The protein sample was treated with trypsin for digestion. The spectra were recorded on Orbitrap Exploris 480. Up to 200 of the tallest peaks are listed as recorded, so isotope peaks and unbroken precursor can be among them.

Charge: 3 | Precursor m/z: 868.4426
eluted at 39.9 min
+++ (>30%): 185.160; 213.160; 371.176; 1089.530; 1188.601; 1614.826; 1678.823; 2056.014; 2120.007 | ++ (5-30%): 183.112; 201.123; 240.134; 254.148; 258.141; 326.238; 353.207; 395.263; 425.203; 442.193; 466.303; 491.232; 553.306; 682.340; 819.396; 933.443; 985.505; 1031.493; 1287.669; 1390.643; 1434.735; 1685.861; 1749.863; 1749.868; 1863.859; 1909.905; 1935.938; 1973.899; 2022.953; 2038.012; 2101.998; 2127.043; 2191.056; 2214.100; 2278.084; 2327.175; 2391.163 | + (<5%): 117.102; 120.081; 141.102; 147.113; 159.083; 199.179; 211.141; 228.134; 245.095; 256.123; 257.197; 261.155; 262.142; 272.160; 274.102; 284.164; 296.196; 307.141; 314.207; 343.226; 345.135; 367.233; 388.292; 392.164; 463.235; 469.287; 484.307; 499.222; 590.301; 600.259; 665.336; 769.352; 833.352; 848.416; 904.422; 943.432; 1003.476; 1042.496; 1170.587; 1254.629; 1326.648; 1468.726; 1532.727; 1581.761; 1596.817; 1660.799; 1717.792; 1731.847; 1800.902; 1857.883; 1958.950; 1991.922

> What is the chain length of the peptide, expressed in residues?
24 amino acid residues.

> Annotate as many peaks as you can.
147.113 is y1 +K, 262.142 is y2 +D, 425.203 is y3 +Y, 682.340 is y5 +EK, 819.396 is y6 +H, 933.443 is y7 +N, 1089.530 is y9 +GV, 1188.601 is y10 +V, 1287.669 is y11 +V, 1434.735 is y12 +F, 1581.761 is y13 +M(ox), 1678.823 is y14 +P, 1749.863 is y15 +A, 1935.938 is y17 +AD, 2022.953 is y18 +S, 2120.007 is y19 +P, 2191.056 is y20 +A, 2278.084 is y21 +S, 2391.163 is y22 +I, 213.160 is b2 +VI, 484.307 is b5 +ISA, 1170.587 is y10-H2O, 1614.826 is y14-CH4SO, 1660.799 is y14-H2O, 1685.861 is y15-CH4SO, 1731.847 is y15-H2O, 1800.902 is y16-CH4SO, 1958.950 is y18-CH4SO, 1003.476 is y18-NH3++, 2056.014 is y19-CH4SO, 2101.998 is y19-H2O, 2127.043 is y20-CH4SO, 2327.175 is y22-CH4SO, 395.263 is b4-H2O, 466.303 is b5-H2O, 183.112 is int IS-H2O, 201.123 is int IS, 245.095 is int PM(ox), 254.148 is int ISA-H2O, 272.160 is int ISA, 274.102 is int SAD, 296.196 is int IIS-H2O, 314.207 is int IIS, 392.164 is int PM(ox)F, 442.193 is int PSADA, 491.232 is int PM(ox)FV, 590.301 is int PM(ox)FVV, 120.081 is immonium F

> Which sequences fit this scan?
VIISAPSADAPM(ox)FVVGVNHEKYDK
Posterior probability: 99%

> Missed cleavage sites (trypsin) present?
1: after K21.

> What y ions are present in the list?
y1, y2, y3, y5, y6, y7, y9, y10, y11, y12, y13, y14, y15, y17, y18, y19, y20, y21 and y22.

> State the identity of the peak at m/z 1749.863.
m/z 1749.863: y15, the last 15 residues (APMFVVGVNHEKYDK), charge 1+.